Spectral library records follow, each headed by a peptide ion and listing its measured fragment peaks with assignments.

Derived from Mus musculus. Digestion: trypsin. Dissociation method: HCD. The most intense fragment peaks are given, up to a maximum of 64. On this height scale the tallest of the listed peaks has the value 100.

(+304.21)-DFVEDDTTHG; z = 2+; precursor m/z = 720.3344
mz 156.076 intens 2
mz 167.092 intens 3
mz 185.092 intens 3
mz 195.087 intens 10 y2-H2O
mz 199.071 intens 3
mz 211.119 intens 3 internal TH-CO
mz 213.098 intens 100 y2
mz 230.170 intens 3
mz 233.180 intens 2
mz 239.114 intens 10 internal TH
mz 296.135 intens 2 y3-H2O
mz 305.214 intens 2 intact tag
mz 314.098 intens 3
mz 314.146 intens 17 y3
mz 333.692 intens 2
mz 360.103 intens 2 internal EDD
mz 398.214 intens 2
mz 415.193 intens 11 y4
mz 420.241 intens 22 b1
mz 530.220 intens 9 y5
mz 539.315 intens 3 a2
mz 554.760 intens 2
mz 567.309 intens 20 b2
mz 596.277 intens 4
mz 605.283 intens 9
mz 638.384 intens 5 a3
mz 645.247 intens 6 y6
mz 666.377 intens 35 b3
mz 667.302 intens 3
mz 668.820 intens 7
mz 673.813 intens 7 b9-H2O++
mz 680.309 intens 3
mz 682.817 intens 9 b9++
mz 689.317 intens 5
mz 691.822 intens 2
mz 692.391 intens 2
mz 698.322 intens 2
mz 702.324 intens 4
mz 711.328 intens 10 precursor-H2O++
mz 774.289 intens 5 y7
mz 795.420 intens 23 b4
mz 818.458 intens 2
mz 873.357 intens 3 y8
mz 910.446 intens 26 b5
mz 1018.537 intens 2
mz 1020.424 intens 9 y9
mz 1025.473 intens 47 b6
mz 1082.500 intens 5
mz 1098.526 intens 4 a7
mz 1108.510 intens 13 b7-H2O
mz 1126.521 intens 27 b7
mz 1165.532 intens 7
mz 1183.542 intens 16
mz 1191.549 intens 9
mz 1199.573 intens 10 a8
mz 1204.489 intens 2
mz 1209.558 intens 34 b8-H2O
mz 1227.570 intens 38 b8
mz 1261.511 intens 3
mz 1277.524 intens 2
mz 1278.525 intens 13
mz 1279.524 intens 18
mz 1281.534 intens 5
mz 1284.544 intens 7
Probability: 99%

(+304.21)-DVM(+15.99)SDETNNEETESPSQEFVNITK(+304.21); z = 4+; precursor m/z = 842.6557
mz 120.081 intens 19 imm(F)
mz 157.097 intens 3 internal SP-CO
mz 167.081 intens 3 internal SP-H2O
mz 185.092 intens 5 internal SP
mz 200.139 intens 7
mz 213.087 intens 4 internal ET-H2O
mz 214.119 intens 4 internal VN
mz 216.098 intens 5 internal TN
mz 219.149 intens 3
mz 230.170 intens 3
mz 231.098 intens 3 internal ET
mz 241.082 intens 3
mz 244.093 intens 4 internal NE
mz 258.108 intens 4 internal QE
mz 295.140 intens 5 internal PSQ-H2O
mz 305.214 intens 3 intact tag
mz 313.150 intens 8 internal PSQ
mz 333.677 intens 5
mz 342.130 intens 3
mz 420.241 intens 9 b1
mz 442.193 intens 13 internal PSQE
mz 451.320 intens 31 y1
mz 519.310 intens 13 b2
mz 529.225 intens 5
mz 549.750 intens 3
mz 551.366 intens 3
mz 552.368 intens 100 y2
mz 589.262 intens 5 internal PSQEF
mz 602.346 intens 3 b3-CH4SO
mz 655.281 intens 6
mz 663.794 intens 5
mz 665.452 intens 17 y3
mz 666.346 intens 18 b3
mz 688.333 intens 4 internal PSQEFV
mz 696.316 intens 3
mz 719.803 intens 6
mz 728.315 intens 16
mz 733.913 intens 3 y10++
mz 734.414 intens 4 y10++ M+1
mz 753.378 intens 7 b4
mz 762.468 intens 5 y4-NH3
mz 779.495 intens 37 y4
mz 784.323 intens 3
mz 784.827 intens 4
mz 802.373 intens 3
mz 804.406 intens 5 b5-CH4SO
mz 825.844 intens 3
mz 826.342 intens 3
mz 868.405 intens 15 b5
mz 878.563 intens 10 y5
mz 915.456 intens 5
mz 933.448 intens 4 b6-CH4SO
mz 997.447 intens 19 b6
mz 1025.631 intens 6 y6
mz 1080.484 intens 4 b7-H2O
mz 1098.494 intens 12 b7
mz 1154.675 intens 3 y7
mz 1212.538 intens 8 b8
mz 1326.584 intens 4 b9
mz 1455.626 intens 3 b10
mz 1456.626 intens 3 b10 M+1
mz 1585.672 intens 3
mz 1884.773 intens 3 b14-NH3
mz 1902.789 intens 3
Probability: 99%

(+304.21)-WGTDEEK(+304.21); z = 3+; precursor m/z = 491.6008
mz 141.066 intens 7
mz 181.061 intens 3
mz 185.056 intens 5
mz 194.647 intens 4
mz 195.076 intens 3
mz 199.071 intens 5 internal TD-H2O
mz 213.087 intens 3
mz 217.082 intens 15 internal TD
mz 226.164 intens 6 y1++
mz 227.066 intens 2 internal DE-H2O
mz 230.170 intens 5
mz 231.097 intens 2 internal EE-CO
mz 232.153 intens 4
mz 232.177 intens 2
mz 241.082 intens 9 internal EE-H2O
mz 245.077 intens 17 internal DE
mz 248.194 intens 2
mz 256.093 intens 6
mz 259.093 intens 4 internal EE
mz 281.680 intens 14 y2-H2O++
mz 296.088 intens 2
mz 301.129 intens 2
mz 302.182 intens 5
mz 305.214 intens 14 intact tag
mz 310.103 intens 1
mz 316.180 intens 6
mz 325.185 intens 1
mz 328.114 intens 2
mz 337.196 intens 5
mz 346.201 intens 2 y3-H2O++
mz 350.690 intens 1
mz 351.680 intens 3
mz 356.109 intens 2
mz 359.696 intens 3
mz 373.693 intens 6
mz 388.288 intens 7
mz 394.709 intens 2
mz 419.257 intens 4
mz 429.210 intens 1
mz 438.215 intens 4
mz 450.318 intens 4
mz 451.320 intens 100 y1
mz 463.299 intens 9 a1
mz 548.315 intens 30 b2
mz 562.352 intens 14 y2-H2O
mz 579.360 intens 2
mz 580.362 intens 45 y2
mz 582.361 intens 1
mz 605.337 intens 4
mz 621.368 intens 7 a3
mz 631.352 intens 12 b3-H2O
mz 649.363 intens 26 b3
mz 663.363 intens 4
mz 673.384 intens 4
mz 691.395 intens 9 y3-H2O
mz 709.405 intens 12 y3
mz 746.379 intens 5 b4-H2O
mz 763.387 intens 2
mz 764.390 intens 56 b4
mz 806.420 intens 1 y4-H2O
mz 824.432 intens 5 y4
mz 865.437 intens 4 a5
mz 875.422 intens 2 b5-H2O
mz 893.432 intens 22 b5
Probability: 95%